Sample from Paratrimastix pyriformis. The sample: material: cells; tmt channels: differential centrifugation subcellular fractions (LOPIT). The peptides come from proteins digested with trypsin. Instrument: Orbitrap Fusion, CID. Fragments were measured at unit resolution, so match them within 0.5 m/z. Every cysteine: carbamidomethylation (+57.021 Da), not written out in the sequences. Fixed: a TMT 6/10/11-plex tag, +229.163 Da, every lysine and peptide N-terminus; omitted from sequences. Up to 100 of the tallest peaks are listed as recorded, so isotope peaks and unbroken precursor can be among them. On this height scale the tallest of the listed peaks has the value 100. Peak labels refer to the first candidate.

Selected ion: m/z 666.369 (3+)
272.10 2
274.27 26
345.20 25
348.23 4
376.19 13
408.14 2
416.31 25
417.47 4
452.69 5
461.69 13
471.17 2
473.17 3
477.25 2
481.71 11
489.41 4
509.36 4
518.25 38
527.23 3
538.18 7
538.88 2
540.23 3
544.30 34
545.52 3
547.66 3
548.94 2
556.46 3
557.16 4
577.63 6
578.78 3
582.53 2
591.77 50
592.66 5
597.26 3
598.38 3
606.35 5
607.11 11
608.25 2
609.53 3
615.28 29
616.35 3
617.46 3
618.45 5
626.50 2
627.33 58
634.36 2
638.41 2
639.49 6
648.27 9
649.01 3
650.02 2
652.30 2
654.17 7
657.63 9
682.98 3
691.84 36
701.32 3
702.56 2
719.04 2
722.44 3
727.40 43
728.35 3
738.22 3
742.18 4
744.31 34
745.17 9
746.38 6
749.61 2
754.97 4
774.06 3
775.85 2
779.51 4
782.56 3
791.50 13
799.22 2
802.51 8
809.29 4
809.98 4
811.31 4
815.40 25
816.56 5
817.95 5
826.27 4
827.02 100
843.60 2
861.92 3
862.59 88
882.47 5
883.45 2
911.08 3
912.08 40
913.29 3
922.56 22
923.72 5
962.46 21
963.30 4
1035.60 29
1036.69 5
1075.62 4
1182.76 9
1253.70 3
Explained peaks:
ion	m/z
y2+	274.27
y3+	345.20
y4+	416.31
y4+ 13C	417.47
b6++	461.69
y9++	481.71
b7++	518.25
y5+	544.30
b8++	591.77
b3+	607.11
b3+ 13C	608.25
y6+	615.28
y6+ 13C	616.35
b9++	627.33
y12++	638.41
b10++	691.84
b4+	722.44
b11++	727.40
y7+	744.31
y7+ 13C	745.17
b12++ or b5-H2O+	791.50
b5+	809.29
y8+	815.40
y8+ 13C	816.56
b13++	827.02
b14++	862.59
b15++	912.08
b6+	922.56
b6+ 13C	923.72
y9+	962.46
y9+ 13C	963.30
b7+	1035.60
b7+ 13C	1036.69
y10+	1075.62
b8+	1182.76
b9+	1253.70
Sequence: LYTDSILFAEAQAAVR
Estimated probability: 99%
Calculated mass: 1996.0832 Da
Bonds covered: 13 of 15
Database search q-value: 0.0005
Termini: one end was not made by the enzyme
Order not fixed by the main ion series: L1-T3